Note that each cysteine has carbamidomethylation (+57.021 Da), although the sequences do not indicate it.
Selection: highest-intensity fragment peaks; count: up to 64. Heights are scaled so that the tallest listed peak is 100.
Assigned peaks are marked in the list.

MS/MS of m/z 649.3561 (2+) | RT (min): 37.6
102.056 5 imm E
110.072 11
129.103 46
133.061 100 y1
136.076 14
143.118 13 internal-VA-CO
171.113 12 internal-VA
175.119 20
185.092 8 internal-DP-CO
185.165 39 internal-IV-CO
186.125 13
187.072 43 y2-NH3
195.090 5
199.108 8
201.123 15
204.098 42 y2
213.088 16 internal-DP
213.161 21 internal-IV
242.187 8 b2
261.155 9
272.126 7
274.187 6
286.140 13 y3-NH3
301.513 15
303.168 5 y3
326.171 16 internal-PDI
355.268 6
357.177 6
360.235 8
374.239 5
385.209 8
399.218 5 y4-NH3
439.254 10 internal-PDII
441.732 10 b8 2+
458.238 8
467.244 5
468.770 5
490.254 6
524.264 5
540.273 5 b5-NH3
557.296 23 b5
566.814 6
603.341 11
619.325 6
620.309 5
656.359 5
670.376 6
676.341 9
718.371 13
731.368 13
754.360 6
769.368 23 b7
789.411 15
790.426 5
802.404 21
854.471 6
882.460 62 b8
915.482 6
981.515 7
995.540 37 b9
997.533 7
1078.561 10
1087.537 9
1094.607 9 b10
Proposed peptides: {"LKEADPDIIVAN": 0.99}
PTMs: none
Chemical formula: C57H96N14O20
Monoisotopic mass: 1296.6925 Da
Error: +3.9 ppm
Protein match: Methionyl-tRNA formyltransferase (OGH68_30800, A0ABY6IEU9)
Precursor neutral mass: 1296.698 Da
Residues whose order the peaks leave open: L1-K2, E3-D5, P6-D7

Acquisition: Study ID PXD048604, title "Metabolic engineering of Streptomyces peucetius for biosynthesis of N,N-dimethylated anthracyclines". The sample originates from Streptomyces peucetius subsp. caesius. Protease: trypsin. Acquired on Q Exactive HF with HCD.